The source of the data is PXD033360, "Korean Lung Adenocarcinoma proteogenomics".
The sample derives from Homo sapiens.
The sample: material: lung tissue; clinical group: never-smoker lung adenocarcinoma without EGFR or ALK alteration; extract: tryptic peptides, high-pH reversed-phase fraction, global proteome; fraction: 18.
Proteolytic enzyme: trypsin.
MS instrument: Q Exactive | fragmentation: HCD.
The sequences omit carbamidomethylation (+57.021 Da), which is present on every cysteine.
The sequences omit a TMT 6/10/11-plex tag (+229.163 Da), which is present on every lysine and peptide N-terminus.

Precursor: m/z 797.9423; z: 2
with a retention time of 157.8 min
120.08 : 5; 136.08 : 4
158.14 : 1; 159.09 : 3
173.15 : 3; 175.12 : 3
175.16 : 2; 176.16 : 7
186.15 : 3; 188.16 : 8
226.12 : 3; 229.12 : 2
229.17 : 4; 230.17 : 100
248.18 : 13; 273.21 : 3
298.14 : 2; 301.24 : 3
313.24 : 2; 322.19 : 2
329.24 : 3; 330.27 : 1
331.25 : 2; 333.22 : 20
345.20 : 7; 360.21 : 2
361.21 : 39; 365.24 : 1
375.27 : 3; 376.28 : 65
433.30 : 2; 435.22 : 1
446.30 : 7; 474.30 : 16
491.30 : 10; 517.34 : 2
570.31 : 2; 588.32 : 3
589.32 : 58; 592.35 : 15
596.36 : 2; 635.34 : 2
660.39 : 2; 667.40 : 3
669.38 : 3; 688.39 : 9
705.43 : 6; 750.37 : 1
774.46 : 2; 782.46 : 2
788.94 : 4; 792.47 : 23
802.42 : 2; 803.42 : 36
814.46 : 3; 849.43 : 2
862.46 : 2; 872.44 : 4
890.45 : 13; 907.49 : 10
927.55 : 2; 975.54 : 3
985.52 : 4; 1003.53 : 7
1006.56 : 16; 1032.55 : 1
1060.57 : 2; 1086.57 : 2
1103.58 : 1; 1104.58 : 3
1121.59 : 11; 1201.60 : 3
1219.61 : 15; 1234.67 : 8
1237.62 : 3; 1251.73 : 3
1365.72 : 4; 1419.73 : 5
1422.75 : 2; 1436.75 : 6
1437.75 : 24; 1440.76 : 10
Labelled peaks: {"376.28": "y1 +K", "491.30": "y2 +D", "592.35": "y3 +T", "705.43": "y4 +L", "792.47": "y5 +S", "907.49": "y6 +D", "1006.56": "y7 +V", "1121.59": "y8 +D", "1234.67": "y9 +I", "361.21": "b1 +M", "474.30": "b2 +I", "589.32": "b3 +D", "688.39": "b4 +V", "803.42": "b5 +D", "890.45": "b6 +S", "1003.53": "b7 +L", "1104.58": "b8 +T", "1219.61": "b9 +D", "774.46": "y5-H2O", "1103.58": "y8-H2O", "872.44": "b6-H2O", "985.52": "b7-H2O", "1086.57": "b8-H2O", "1201.60": "b9-H2O", "333.22": "a1", "446.30": "a2", "660.39": "a4", "862.46": "a6", "975.54": "a7", "788.94": "precursor-H2O++", "229.12": "internal-ID", "230.17": "tag ion"}
Best match: MIDVDSLTDK, probability 99%
Mods: only the fixed ones; Molecular formula: C63[13C]8H121N13[15N]2O23S; Precursor error: +0.7 ppm; Bonds covered: 9 of 9; Protein's organism: Homo sapiens; Order taken from the database: none